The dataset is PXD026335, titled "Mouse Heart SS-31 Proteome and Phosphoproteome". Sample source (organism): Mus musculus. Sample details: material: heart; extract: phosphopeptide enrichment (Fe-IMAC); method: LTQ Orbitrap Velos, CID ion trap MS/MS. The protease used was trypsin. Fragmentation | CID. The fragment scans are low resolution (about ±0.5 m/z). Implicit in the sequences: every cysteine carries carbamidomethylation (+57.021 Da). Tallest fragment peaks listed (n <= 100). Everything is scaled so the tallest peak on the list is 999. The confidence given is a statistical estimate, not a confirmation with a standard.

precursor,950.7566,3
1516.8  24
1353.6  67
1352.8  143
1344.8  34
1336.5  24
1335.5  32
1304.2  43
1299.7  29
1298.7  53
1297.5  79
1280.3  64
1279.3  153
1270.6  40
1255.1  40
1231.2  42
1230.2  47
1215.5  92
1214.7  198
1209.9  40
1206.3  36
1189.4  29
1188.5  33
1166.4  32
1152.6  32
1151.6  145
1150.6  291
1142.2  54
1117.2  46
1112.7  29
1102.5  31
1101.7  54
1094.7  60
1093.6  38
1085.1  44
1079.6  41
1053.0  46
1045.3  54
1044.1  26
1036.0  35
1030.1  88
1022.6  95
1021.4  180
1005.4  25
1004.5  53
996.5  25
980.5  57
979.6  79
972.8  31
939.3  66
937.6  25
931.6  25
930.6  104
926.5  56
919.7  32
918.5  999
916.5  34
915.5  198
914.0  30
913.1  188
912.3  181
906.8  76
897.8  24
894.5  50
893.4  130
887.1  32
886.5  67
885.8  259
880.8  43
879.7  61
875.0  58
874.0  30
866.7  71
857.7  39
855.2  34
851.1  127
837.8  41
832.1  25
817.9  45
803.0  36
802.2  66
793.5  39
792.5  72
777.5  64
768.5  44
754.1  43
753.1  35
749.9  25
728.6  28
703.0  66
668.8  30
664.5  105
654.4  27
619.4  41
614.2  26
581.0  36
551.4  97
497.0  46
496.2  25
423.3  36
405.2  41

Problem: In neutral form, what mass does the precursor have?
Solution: The calculation (m/z − 1.00728) × 3 returns 2849.248 Da.

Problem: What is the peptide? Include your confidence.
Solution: KRIEGGS(+79.97)S(+79.97)NVFSMFEQTQIQEFK (95%)

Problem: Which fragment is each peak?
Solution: y3 (423.3), b9-98(2+) (496.2), y4 (551.4), b11-98(2+) (619.4), y5 (664.5), b13-98(2+) (728.6), y6 (792.5), y6 iso1 (793.5), b14-98(2+) (802.2), b14(2+) (851.1), b15-98(2+) (866.7), y7 (893.4), y7 iso1 (894.5), b15(2+) (915.5), precursor-98(3+) (918.5), b16-98(2+) (930.6), b17(2+) (1030.1), b19-98(2+) (1101.7), y9 (1150.6), y9 iso1 (1151.6), b10 (1188.5), b10 iso1 (1189.4), b20(2+) (1214.7), b21-98(2+) (1230.2), b21(2+) (1279.3), y10 (1297.5), y10 iso1 (1298.7), b11 (1335.5), b11 iso1 (1336.5), b22(2+) or y22-18(2+) (1352.8)

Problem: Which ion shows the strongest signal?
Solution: The ion observed at m/z 918.5 is precursor-98(3+). It represents the whole peptide after loss of phosphoric acid.

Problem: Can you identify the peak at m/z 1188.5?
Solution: The identity of the m/z 1188.5 peak is b10: the first 10 residues (KRIEGGSSNV), charge 1+.

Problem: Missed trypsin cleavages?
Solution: Yes, 2: after K1 and R2.